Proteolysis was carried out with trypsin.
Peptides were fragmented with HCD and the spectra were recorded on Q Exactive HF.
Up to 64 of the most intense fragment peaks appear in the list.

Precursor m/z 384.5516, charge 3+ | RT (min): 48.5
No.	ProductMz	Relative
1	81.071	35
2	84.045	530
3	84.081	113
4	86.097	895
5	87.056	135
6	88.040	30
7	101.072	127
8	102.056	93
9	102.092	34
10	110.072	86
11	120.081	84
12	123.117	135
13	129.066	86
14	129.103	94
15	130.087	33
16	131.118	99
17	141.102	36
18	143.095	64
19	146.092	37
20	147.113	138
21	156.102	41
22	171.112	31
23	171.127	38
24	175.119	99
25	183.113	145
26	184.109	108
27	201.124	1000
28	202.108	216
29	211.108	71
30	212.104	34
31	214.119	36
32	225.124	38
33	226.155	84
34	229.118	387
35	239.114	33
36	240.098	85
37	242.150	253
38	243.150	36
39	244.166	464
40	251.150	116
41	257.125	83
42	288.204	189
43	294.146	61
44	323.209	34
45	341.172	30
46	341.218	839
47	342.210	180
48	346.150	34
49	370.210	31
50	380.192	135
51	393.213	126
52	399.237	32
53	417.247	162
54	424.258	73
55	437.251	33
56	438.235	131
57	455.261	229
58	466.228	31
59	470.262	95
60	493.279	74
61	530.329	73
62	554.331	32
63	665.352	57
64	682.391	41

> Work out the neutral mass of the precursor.
The value is 1150.633 Da, the product of (m/z − 1.00728) and 3.

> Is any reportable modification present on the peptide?
No, there is none to report.

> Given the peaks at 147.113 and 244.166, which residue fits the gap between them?
Measured gap 97.053 versus residue mass 97.053: a match to proline (P).

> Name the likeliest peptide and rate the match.
DLLQQVNPPK, probability 0.99

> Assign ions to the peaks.
imm. Q-NH3 (84.045) | imm. K-NH3 (84.081) | imm. L/I (86.097) | imm. N (87.056) | a1 (88.040) | imm. Q (101.072) | y1-H2O (129.103) | y1-NH3 (130.087) | y1 (147.113) | y3++ (171.112) | internal NP-CO (184.109) | a2 (201.124) | b2-H2O (211.108) | internal NP (212.104) | internal VN (214.119) | y2-H2O (226.155) | b2 (229.118) | internal LQ (242.150) | y2 (244.166) | internal QQ (257.125) | y3-H2O (323.209) | y3 (341.218) | internal LQQ (370.210) | y4-H2O (437.251) | y4-NH3 (438.235) | y4 (455.261) | b4 (470.262) | y5 (554.331) | y6-NH3 (665.352) | y6 (682.391)
Apparently also in the isolation window: LHELELELR (3+, m/z 384.55): y1 (175.119) | b2 (251.150) | y2 (288.204) | b3 (380.192) | y3 (417.247) | b4 (493.279) | y4 (530.329)